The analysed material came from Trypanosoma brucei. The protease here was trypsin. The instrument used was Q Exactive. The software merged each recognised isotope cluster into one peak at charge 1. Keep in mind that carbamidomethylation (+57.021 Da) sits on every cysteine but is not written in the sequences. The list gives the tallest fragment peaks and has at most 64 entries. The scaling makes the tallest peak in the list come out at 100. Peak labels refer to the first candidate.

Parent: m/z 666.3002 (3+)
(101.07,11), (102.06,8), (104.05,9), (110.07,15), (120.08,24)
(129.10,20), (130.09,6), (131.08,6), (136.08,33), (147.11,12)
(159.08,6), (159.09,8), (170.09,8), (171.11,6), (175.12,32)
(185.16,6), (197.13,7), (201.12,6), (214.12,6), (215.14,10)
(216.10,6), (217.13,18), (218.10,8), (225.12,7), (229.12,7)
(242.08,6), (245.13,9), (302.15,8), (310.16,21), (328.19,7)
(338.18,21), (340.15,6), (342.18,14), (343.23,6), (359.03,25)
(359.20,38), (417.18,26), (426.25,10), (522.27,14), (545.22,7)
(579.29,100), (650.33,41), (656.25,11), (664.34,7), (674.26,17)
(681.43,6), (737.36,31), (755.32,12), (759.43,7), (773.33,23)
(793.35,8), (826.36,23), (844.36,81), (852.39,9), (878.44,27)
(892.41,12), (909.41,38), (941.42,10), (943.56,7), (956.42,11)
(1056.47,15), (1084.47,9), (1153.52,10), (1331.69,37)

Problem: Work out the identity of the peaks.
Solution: [(579.29, "y5"), (844.36, "b7"), (650.33, "y6"), (909.41, "y9"), (359.20, "y3"), (136.08, "imm. Y"), (175.12, "y1"), (737.36, "y7"), (417.18, "PFGD internal"), (120.08, "imm. F"), (773.33, "b6"), (826.36, "b7-H2O"), (674.26, "b5"), (110.07, "imm. H"), (1056.47, "y10"), (342.18, "y3-NH3"), (522.27, "y4"), (755.32, "b6-H2O"), (656.25, "b5-H2O"), (1153.52, "y11"), (941.42, "b8"), (104.05, "imm. M"), (245.13, "y2-NH3"), (852.39, "y8"), (302.15, "PFG internal"), (102.06, "a1"), (229.12, "EV internal"), (545.22, "b4"), (201.12, "EV-CO internal"), (131.08, "SA-CO internal"), (171.11, "VA internal"), (216.10, "SAG internal"), (159.08, "SA internal")]

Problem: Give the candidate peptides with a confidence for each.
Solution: EFMHEVAPFGDSAGYPSR, firm, 99%

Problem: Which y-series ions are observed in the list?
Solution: y1, y3, y4, y5, y6, y7, y8, y9, y10 and y11.

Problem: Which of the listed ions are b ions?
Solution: b4, b5, b6, b7 and b8.

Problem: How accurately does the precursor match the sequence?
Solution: Theoretical m/z = 666.3001, thus error = +0.1 ppm.